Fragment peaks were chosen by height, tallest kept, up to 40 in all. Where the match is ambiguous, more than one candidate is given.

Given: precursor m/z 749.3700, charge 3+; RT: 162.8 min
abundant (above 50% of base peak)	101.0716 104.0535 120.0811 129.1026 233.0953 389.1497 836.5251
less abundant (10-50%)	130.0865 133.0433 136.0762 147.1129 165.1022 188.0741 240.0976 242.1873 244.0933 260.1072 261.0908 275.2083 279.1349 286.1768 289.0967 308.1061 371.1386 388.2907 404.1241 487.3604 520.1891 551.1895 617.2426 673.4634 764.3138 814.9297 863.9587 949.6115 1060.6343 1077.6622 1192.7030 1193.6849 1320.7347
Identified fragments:
147.1129  y1 +K
275.2083  y2 +K
388.2907  y3 +L
487.3604  y4 +V
673.4634  y6 +SV
836.5251  y7 +Y
949.6115  y8 +I
1077.6622  y9 +Q
1192.7030  y10 +D
863.9587  y14++
261.0908  b2 +ME
389.1497  b3 +Q
520.1891  b4 +M
129.1026  y1-H2O
130.0865  y1-NH3
1060.6343  y9-NH3
371.1386  b3-H2O
233.0953  a2
242.1873  internal-LK
244.0933  internal-QD
260.1072  internal-QM
286.1768  internal-SVV
289.0967  internal-C(+57.02)Q
308.1061  internal-FC(+57.02)
404.1241  internal-C(+57.02)QD
551.1895  internal-FC(+57.02)QD
101.0716  Imm-Q
104.0535  Imm-M
120.0811  Imm-F
133.0433  Imm-C(cam)
136.0762  Imm-Y
Possible sequences: {"MEQMVFC(+57.02)QDQIYSVVLKK": "confident, 99%"}
Precursor error: -2.8 ppm; Share of listed intensity explained: 82%; Protein match: Interferon-induced GTP-binding protein Mx2 (MX2, P20592); Taxon: Homo sapiens; Order not shown by the fragments: M1-E2, V5-Q8, S13-V14

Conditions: Taxon: Homo sapiens. The sample: material: peripheral blood mononuclear cells; treatment: inflammatory stimulation plus dexamethasone; extract: nuclear proteins; method: Q Exactive LC-MS/MS. The peptides come from proteins digested with trypsin. Frag. method: HCD.